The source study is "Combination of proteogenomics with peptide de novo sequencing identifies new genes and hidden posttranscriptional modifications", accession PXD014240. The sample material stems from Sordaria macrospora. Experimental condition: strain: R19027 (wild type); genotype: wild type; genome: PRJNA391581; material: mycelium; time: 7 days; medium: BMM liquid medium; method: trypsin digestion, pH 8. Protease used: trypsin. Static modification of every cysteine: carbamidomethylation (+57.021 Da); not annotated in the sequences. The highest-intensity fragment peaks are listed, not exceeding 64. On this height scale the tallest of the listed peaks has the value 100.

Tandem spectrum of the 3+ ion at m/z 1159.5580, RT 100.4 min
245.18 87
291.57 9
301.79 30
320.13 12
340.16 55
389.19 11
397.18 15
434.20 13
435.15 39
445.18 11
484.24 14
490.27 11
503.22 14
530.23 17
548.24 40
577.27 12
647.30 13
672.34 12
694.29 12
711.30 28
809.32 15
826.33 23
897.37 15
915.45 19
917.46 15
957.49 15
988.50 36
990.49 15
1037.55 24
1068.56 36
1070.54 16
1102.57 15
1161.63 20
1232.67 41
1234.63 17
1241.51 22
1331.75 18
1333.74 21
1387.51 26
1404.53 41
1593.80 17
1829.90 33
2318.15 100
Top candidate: AM(+15.99)TDLYDAETGGYPQNGPTFVARPVMGGTFALL, 90%
Chemical formula: C155H234N38O49S2 | Error: +2.7 ppm | Source protein: Glutaminase GtaA (SMACR_06286, A0A8S8ZZ04) | Location: 651-683 | Species: Sordaria macrospora | Measured neutral mass: 3475.652 Da | Specificity: one end was not made by the enzyme
Identified fragments:
y2+: 245.18
b3+: 320.13
internal PQN: 340.16
internal PQNG: 397.18
b4+: 435.15
b5-H2O+: 530.23
b5+: 548.24
b6+: 711.30
b7+: 826.33
b8+: 897.37
y11+: 1161.63
y12+: 1232.67
b12+: 1241.51
y13+: 1331.75
b13+: 1404.53